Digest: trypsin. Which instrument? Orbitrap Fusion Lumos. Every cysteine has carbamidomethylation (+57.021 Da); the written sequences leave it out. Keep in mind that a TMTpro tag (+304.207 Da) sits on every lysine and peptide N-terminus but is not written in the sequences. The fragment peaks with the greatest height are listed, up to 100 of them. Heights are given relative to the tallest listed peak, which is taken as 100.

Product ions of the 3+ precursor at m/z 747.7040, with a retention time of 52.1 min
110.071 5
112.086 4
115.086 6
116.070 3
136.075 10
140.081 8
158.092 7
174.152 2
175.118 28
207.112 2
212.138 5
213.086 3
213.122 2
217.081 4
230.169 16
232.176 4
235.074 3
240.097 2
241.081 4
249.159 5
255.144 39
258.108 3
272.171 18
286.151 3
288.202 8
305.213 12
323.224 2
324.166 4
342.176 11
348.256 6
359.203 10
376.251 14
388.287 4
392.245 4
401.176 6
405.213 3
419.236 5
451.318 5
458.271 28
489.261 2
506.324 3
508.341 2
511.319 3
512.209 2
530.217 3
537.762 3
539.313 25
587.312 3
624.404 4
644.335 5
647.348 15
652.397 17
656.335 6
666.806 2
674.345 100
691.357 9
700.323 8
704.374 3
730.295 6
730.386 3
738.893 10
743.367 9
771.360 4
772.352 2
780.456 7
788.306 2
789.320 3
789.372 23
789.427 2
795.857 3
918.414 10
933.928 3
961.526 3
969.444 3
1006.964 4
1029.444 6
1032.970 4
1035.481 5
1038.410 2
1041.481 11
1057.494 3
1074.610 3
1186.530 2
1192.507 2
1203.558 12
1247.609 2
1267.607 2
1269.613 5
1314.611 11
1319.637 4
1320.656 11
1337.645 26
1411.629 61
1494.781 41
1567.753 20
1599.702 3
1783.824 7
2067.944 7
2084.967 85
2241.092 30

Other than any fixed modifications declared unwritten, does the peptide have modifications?
Modified: yes (deamidation on N10).

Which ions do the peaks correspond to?
y1 = 175.118, y2 = 272.171, y3 = 359.203, y4 = 458.271, y5 = 587.312, y6 = 674.345, y7 = 789.372, y8 = 918.414, y9^2+ = 537.762, y10 = 1203.558, y11^2+ = 666.806, b1 = 376.251, b2 = 539.313, b3 = 652.397, b4 = 780.456, b10 = 1567.753, b12 = 1783.824, y1-NH3 = 158.092, y2-NH3 = 255.144, y3-NH3 = 342.176, y6-H2O = 656.335, y7-H2O = 771.360, y7-NH3 = 772.352, y9-NH3 = 1057.494, y10-NH3 = 1186.530, a1 = 348.256, a2 = 511.319, a3 = 624.404, precursor = 2241.092, int(SE) = 217.081, int(QE-H2O) = 240.097, int(QE) = 258.108, int(ER) = 286.151, int(REN[Deamidated]) = 401.176, int(YLQ) = 405.213, int(EREN[Deamidated]) = 530.217, imm R-NH3 = 112.086, imm Y = 136.075, tag ion = 305.213

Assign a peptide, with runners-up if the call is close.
{"AYLQEEEREN[Deamidated]SEVSPR": 0.99}

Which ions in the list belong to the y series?
y1, y2, y3, y4, y5, y6, y7, y8, y9, y10 and y11.

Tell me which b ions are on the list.
b1, b2, b3, b4, b10 and b12.

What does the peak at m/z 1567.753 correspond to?
The signal at m/z 1567.753 corresponds to b10, namely the first 10 residues (AYLQEEEREN), charge 1+.